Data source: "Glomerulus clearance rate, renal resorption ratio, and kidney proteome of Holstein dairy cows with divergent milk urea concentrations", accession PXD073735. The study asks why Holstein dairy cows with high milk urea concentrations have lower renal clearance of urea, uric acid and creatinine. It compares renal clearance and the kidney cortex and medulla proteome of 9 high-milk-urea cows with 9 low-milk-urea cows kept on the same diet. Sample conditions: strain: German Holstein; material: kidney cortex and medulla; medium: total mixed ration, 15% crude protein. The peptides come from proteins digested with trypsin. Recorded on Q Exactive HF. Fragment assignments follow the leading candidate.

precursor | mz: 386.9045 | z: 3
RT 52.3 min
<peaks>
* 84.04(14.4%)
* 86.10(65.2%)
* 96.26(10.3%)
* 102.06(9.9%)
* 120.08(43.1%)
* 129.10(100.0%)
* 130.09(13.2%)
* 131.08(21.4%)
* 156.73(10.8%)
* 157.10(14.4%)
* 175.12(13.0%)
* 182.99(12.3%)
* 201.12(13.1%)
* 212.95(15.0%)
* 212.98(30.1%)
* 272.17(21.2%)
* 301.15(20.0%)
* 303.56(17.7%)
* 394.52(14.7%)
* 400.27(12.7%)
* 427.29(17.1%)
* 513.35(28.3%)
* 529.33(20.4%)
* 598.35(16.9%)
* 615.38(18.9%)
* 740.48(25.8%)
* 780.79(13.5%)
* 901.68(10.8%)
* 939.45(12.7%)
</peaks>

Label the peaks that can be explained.
y1 +R: 175.12
y2 +P: 272.17
y3 +K: 400.27
y4 +I: 513.35
y6 +NL: 740.48
y7 2+ +L: 427.29
y9 2+ +GF: 529.33
a2: 131.08
imm. L/I: 86.10
imm. F: 120.08

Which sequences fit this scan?
TGFLNLIKPR
ID confidence: very high
Other contenders: -

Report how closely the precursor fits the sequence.
Referenced to the computed m/z of 386.9046, the error is -0.4 ppm.

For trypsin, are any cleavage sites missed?
There are none.